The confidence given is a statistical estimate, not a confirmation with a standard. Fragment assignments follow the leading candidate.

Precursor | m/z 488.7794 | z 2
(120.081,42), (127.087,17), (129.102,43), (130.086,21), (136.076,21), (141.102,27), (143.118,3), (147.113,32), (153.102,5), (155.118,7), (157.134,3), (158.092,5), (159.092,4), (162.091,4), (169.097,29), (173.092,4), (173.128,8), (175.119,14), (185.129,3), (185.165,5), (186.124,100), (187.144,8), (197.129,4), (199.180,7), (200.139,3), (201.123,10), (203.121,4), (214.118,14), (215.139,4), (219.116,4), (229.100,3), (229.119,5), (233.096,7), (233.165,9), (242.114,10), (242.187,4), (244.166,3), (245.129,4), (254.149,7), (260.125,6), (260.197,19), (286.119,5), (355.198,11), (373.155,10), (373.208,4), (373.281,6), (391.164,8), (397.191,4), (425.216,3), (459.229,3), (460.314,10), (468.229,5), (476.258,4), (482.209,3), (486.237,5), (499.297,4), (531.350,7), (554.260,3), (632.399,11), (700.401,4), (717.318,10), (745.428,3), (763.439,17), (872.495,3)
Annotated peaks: 186.124 = a2; 129.102 = y1-H2O; 147.113 = y1; 130.086 = y1-NH3; 260.197 = y2; 763.439 = y7; 214.118 = b2; 632.399 = y6; 242.114 = internal-TAS-H2O; 460.314 = y4; 391.164 = internal-MTAS; 531.350 = y5; 373.281 = y3; 260.125 = internal-TAS; 373.208 = internal-TASL; 242.187 = y2-H2O; 745.428 = y7-H2O
Candidate sequences:
1. NVMTASLLK (99%)
PTMs: none; Formula: C42H77N11O13S; Monoisotopic mass: 975.5423 Da; Matched intensity: 47%; Backbone bonds with an ion: 7 of 8; Protein's organism: Treponema denticola; Neutral mass: 975.544 Da

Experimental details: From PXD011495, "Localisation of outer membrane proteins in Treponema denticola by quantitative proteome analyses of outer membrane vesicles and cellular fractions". Sample species: Treponema denticola ATCC 35405. Conditions of this sample: strain: ATCC 35405. Digestion was done with trypsin. Note that the data were acquired on Q Exactive with HCD fragmentation.